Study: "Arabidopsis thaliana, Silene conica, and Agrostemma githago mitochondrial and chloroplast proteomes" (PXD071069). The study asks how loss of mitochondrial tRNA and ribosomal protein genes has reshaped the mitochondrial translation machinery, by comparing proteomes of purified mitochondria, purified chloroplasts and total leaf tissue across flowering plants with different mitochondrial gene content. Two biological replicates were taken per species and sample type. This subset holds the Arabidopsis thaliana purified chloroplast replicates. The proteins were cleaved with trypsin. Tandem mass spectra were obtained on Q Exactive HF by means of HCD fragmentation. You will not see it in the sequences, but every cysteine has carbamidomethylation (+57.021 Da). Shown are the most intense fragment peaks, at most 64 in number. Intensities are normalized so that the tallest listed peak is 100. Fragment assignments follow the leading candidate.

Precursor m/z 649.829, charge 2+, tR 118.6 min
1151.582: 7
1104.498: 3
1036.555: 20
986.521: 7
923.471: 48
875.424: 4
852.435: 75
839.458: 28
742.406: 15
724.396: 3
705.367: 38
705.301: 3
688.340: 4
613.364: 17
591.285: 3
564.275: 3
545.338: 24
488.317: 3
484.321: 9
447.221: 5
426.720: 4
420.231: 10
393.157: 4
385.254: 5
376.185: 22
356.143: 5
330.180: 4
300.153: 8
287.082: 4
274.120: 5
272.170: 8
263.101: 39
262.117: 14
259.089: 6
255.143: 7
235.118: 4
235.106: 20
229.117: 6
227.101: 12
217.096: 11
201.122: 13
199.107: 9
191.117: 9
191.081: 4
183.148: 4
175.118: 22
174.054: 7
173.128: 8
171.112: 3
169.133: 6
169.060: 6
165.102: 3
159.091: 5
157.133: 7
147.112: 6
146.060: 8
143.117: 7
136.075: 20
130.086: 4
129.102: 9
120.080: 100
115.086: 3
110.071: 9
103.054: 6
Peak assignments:
- imm. F, 120.080
- y7+, 852.435
- y8+, 923.471
- b2+, 263.101
- y6+, 705.367
- y5+, 545.338
- b3+, 376.185
- y1+, 175.118
- a2+, 235.106
- y9+, 1036.555
- int(SL), 201.122
- int(SL-CO), 173.128
- int(DLA), 300.153
- y10+, 1151.582
- int(DL), 229.117
- b4+, 447.221
- y7++, 426.720
- y6-NH3+, 688.340
- y4+, 488.317
Best hit: FDLAFCGSLLR
Match probability: 99%
Chemical formula: C59H91N15O16S | Monoisotopic mass: 1297.6489 Da | Intensity explained: 59% | Cleavages seen: 8 of 10 | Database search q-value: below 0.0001 | Protein match: CBBY-like protein (CBBY, Q94K71) | Position in protein: 304-314 | Measured neutral mass: 1297.643 Da